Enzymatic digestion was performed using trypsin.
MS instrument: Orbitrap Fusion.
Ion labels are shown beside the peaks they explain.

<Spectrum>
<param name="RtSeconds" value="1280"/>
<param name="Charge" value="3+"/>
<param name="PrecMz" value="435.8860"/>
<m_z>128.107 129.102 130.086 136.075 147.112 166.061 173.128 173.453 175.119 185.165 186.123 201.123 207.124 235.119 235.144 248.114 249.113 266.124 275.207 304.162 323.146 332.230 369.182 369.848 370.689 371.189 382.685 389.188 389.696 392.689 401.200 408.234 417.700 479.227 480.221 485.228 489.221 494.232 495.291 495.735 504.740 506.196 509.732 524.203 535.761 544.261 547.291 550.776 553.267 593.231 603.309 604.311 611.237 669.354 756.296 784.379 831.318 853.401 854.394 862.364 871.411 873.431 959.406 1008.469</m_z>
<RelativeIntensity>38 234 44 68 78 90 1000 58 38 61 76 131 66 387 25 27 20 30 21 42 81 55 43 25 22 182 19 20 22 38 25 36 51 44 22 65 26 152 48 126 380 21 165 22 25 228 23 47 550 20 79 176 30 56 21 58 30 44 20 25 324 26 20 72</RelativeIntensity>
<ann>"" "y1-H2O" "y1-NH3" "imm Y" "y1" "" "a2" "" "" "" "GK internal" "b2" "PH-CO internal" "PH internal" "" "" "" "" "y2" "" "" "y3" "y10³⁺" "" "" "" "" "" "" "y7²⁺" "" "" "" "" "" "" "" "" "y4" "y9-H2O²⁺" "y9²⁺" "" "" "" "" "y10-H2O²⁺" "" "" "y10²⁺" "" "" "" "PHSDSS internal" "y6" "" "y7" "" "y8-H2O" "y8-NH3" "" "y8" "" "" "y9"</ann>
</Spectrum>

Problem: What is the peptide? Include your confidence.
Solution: TVPHSDSSYGKK (99%)